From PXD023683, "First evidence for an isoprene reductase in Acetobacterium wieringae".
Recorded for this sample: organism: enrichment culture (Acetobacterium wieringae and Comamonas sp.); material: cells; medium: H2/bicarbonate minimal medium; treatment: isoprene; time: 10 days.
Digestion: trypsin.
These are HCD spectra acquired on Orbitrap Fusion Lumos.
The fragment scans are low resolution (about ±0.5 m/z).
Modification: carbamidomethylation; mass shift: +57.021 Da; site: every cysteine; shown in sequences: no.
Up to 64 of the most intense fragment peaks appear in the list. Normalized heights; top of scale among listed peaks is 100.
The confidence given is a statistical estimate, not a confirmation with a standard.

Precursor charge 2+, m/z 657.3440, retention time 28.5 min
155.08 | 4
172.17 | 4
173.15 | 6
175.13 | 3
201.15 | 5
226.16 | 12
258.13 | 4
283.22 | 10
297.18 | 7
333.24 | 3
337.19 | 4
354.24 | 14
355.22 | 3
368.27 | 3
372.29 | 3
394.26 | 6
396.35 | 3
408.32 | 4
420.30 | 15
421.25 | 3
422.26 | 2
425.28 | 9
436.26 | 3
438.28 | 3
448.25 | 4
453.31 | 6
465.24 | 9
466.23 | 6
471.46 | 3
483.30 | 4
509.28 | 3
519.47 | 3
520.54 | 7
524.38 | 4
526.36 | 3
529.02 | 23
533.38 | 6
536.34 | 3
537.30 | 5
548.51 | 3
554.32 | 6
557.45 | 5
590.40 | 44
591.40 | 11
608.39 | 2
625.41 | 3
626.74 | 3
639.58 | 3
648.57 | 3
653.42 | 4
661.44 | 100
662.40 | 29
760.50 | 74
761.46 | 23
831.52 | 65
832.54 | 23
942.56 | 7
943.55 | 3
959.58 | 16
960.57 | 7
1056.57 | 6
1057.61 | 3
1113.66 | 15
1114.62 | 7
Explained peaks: a2 at 173.15; y1 at 175.13; b2 at 201.15; b3 at 258.13; y3 at 333.24; b4-H2O at 337.19; b4 at 355.22; y4 at 420.30; y4+i at 421.25; b5-H2O at 465.24; b5 at 483.30; a6 at 526.36; y11(2+) at 529.02; y5 at 533.38; b6-H2O at 536.34; b6-NH3 at 537.30; b6 at 554.32; y12(2+) at 557.45; y6 at 590.40; y6+i at 591.40; a7 at 625.41; b7 at 653.42; y7 at 661.44; y7+i at 662.40; y8 at 760.50; y8+i at 761.46; y9 at 831.52; y9+i at 832.54; y10-NH3 at 942.56; y10-NH3+i at 943.55; y10 at 959.58; y10+i at 960.57; y11 at 1056.57; y11+i at 1057.61; y12 at 1113.66; y12+i at 1114.62
Assignment: AEGPQAVAGLSSAR
Posterior probability: 0.99
Alternative assignments: none
Modified residues: none
Monoisotopic mass: 1312.6735 Da
Backbone bonds with an ion: 11 of 13
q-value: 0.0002
Measured neutral mass: 1312.673 Da
Residues the ladder does not order: A1-E2, S12-A13